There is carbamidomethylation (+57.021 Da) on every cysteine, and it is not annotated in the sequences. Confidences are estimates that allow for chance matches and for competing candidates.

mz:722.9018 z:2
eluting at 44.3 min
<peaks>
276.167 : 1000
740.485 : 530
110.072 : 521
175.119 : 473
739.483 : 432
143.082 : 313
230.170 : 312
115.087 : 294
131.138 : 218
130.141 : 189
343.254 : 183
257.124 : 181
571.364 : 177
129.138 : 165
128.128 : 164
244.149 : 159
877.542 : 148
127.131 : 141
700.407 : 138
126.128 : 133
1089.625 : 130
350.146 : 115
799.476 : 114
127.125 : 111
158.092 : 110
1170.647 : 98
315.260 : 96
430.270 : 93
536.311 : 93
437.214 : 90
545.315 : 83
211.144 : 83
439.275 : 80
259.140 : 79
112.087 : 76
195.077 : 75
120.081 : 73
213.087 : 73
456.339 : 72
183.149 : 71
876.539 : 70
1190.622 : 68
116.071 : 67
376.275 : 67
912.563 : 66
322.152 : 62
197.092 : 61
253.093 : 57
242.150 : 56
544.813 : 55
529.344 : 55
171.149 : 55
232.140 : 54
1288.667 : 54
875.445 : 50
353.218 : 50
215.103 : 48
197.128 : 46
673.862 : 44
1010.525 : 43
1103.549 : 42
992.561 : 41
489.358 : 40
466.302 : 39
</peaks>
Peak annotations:
y1: 175.119
y5: 529.344
y7: 739.483
y8: 876.539
y10²⁺: 544.813
b1: 143.082
b2: 242.150
y1-NH3: 158.092
a1: 115.087
internal-PDH: 350.146
internal-PLAA: 353.218
internal-PLAAL: 466.302
immonium H: 110.072
immonium R-NH3: 112.087
Proposed peptide: (carb)-VVDPDHPLAALVR (0.99)
Mods: carbamylation on the N-terminus; Formula: C64H105N19O19; Monoisotopic mass: 1443.7834 Da; Mass error: +3.9 ppm; Matched intensity: 30%; Bond coverage: 7 of 12; Measured neutral mass: 1443.789 Da

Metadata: The biological source of the sample is Homo sapiens. Conditions of this sample: strain: U1810; material: lung cancer cell line cells; time: 32 h after transfection; method: TMT-10plex, HiRIEF, Q Exactive. Enzyme: trypsin. Tandem mass spectra were obtained by HCD.